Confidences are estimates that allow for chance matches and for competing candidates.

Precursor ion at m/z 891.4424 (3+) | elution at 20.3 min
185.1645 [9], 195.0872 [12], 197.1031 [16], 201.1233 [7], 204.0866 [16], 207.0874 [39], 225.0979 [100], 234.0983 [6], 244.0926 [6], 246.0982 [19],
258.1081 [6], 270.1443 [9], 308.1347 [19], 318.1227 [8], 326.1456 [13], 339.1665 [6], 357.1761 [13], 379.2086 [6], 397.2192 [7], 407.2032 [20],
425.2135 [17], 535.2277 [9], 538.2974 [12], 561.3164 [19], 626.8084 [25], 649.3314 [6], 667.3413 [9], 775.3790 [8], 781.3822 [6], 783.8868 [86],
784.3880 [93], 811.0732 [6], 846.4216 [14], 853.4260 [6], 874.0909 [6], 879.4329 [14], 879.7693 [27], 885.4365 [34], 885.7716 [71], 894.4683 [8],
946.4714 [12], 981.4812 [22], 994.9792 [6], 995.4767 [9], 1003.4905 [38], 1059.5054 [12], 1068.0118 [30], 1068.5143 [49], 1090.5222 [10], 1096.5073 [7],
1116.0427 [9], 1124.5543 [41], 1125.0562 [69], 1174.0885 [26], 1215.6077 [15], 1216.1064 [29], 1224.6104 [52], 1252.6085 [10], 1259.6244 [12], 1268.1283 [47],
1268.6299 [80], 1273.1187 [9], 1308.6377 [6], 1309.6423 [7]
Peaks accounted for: 197.10 [a2] | 201.12 [int. TV] | 207.09 [b2-H2O] | 225.10 [b2] | 244.09 [int. EN] | 308.13 [b3-H2O] | 318.12 [y2-NH3] | 326.15 [b3] | 339.17 [int. LEN-H2O] | 357.18 [int. LEN] | 397.22 [a4] | 407.20 [b4-H2O] | 425.21 [b4] | 538.30 [b5] | 561.32 [y4] | 626.81 [y9^2+] | 649.33 [b6-H2O] | 667.34 [b6] | 775.38 [y12-NH3^2+] | 781.38 [b7] | 783.89 [y12^2+] | 784.39 [y12^2+ isotope] | 846.42 [b15^2+] | 853.43 [y6] | 885.44 [prec-H2O^3+] | 885.77 [prec-NH3^3+] | 894.47 [b8] | 946.47 [y15^2+] | 981.48 [y7] | 994.98 [y16-NH3^2+] | 995.48 [y16-NH3^2+ isotope] | 1003.49 [y16^2+] | 1059.51 [y17-NH3^2+] | 1068.01 [y17^2+] | 1068.51 [y17^2+ isotope] | 1096.51 [y8] | 1116.04 [y18-NH3^2+] | 1124.55 [y18^2+] | 1125.06 [y18^2+ isotope] | 1174.09 [y19^2+] | 1215.61 [y20-H2O^2+] | 1216.11 [y20-NH3^2+] | 1224.61 [y20^2+] | 1252.61 [y9] | 1259.62 [y21-NH3^2+] | 1268.13 [y21^2+] | 1268.63 [y21^2+ isotope]
Peptide: HSTVLENLPDKADRDQYELLC(cam)R (99%)
Molecular formula: C113H182N34O39S
Calculated mass: 2671.3024 Da
Precursor error: +1.1 ppm
Matched intensity: 87%
Bonds covered: 14 of 21
Observed mass: 2671.305 Da
Order not fixed by the main ion series: P9-D10, K11-D13, Y17-E18, L19-R22

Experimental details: Proteins were cut into peptides with trypsin. Run on Q Exactive, fragmented with HCD.